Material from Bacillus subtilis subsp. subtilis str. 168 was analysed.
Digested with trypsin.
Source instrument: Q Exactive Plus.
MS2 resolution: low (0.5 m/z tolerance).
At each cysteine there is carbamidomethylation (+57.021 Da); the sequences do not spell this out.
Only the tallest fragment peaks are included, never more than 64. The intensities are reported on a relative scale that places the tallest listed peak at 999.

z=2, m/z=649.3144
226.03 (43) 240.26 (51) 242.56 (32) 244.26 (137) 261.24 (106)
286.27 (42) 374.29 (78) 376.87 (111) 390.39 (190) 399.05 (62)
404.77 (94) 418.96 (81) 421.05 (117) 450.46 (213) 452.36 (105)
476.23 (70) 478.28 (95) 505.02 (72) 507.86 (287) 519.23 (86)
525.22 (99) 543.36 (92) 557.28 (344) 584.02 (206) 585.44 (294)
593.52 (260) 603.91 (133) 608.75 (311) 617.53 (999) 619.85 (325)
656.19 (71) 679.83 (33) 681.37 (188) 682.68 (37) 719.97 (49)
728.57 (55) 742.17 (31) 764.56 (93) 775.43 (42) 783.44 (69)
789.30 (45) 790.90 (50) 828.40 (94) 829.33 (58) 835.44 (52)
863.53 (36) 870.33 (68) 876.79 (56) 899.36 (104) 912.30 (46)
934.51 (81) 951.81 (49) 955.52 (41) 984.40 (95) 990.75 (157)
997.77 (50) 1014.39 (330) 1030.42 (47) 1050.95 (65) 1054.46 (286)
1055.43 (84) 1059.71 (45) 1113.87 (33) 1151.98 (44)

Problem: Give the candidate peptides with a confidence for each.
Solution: IAVDAM(ox)GGDHAPK - 0.99

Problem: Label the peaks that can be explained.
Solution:
244.26: y2
450.46: y9++
452.36: y4 or b5-H2O
507.86: y10++
557.28: y11++
584.02: y12-H2O++
617.53: b6
681.37: y7
828.40: y8 or b9-H2O
899.36: y9
955.52: a10
1014.39: y10
1054.46: b11
1055.43: b11 M+1

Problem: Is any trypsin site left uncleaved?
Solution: None present.

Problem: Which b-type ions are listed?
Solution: b6 and b11.

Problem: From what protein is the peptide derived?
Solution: Phosphate acyltransferase (plsX, P71018), residues 3 to 15.